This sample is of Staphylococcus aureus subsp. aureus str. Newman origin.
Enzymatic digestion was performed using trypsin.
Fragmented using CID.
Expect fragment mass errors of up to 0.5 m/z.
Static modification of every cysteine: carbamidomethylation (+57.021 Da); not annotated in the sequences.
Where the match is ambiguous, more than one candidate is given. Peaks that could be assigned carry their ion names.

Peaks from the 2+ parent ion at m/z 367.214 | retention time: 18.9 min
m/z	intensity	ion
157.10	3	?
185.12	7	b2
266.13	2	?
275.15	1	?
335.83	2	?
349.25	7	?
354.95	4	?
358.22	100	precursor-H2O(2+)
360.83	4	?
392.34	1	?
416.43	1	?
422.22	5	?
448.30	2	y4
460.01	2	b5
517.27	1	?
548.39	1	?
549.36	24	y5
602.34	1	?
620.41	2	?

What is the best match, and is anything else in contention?
LATSSVR, secure

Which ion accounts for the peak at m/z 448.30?
Ion y4 is the peak at m/z 448.30: the last 4 residues (SSVR), charge 1+.